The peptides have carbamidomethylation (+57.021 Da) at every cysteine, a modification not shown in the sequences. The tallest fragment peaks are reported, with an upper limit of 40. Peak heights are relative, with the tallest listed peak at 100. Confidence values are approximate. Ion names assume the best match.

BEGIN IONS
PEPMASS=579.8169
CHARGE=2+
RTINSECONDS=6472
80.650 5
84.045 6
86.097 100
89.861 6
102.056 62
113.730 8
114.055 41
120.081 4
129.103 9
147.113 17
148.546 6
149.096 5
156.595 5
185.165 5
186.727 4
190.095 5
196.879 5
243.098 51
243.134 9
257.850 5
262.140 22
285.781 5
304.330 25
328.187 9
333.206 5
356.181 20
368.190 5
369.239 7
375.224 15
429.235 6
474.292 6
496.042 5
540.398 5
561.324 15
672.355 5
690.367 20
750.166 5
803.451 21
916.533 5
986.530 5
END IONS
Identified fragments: imm E-H2O (84.045), imm L/I (86.097), imm E (102.056), b1 (114.055), y1-H2O (129.103), y1 (147.113), b2 (243.098), int(EL) (243.134), y2 (262.140), a3 (328.187), b3 (356.181), y3 (375.224), int(LESV) (429.235), y4 (474.292), y5 (561.324), y6-H2O (672.355), y6 (690.367), y7 (803.451), y8 (916.533)
Sequence: (ac)-AELLESVIDK [99%]
Monoisotopic mass: 1157.6180 Da; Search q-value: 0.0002; Observed mass: 1157.619 Da; Order not fixed by the main ion series: none

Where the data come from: Proteins were digested with trypsin. Tandem mass spectra were obtained on Q Exactive.